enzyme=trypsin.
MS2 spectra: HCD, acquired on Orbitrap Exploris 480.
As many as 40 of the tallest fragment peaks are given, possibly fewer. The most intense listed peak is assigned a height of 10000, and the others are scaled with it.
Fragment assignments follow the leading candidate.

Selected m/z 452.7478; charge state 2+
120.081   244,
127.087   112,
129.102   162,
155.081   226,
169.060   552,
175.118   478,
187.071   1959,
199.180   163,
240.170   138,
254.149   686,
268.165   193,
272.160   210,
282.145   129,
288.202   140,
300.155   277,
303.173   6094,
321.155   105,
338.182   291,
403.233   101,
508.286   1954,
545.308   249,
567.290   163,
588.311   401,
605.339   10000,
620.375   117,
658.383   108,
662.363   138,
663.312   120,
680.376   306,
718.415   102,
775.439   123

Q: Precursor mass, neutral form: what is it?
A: The value is 903.481 Da, the product of (m/z − 1.00728) and 2.

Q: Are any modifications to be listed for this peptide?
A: No.

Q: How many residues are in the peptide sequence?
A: 8 residues.

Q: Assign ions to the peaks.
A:
* 127.087 = int(PG-CO)
* 155.081 = int(PG)
* 169.060 = b2-H2O+
* 175.118 = y1+
* 187.071 = b2+
* 268.165 = int(GIP)
* 272.160 = a3+
* 282.145 = b3-H2O+
* 300.155 = b3+
* 303.173 = y5++
* 321.155 = y2-NH3+
* 338.182 = y2+
* 508.286 = y4+
* 588.311 = y5-NH3+
* 605.339 = y5+
* 718.415 = y6+
* 775.439 = y7+

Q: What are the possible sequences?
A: {"EGIPGLYR": 0.99}

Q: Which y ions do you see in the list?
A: y1, y2, y4, y5, y6 and y7.

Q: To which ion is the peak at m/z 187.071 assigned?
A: m/z 187.071: b2+, the first 2 residues (EG), charge 1+.

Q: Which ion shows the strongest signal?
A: m/z 605.339: y5+, the last 5 residues (PGLYR), charge 1+.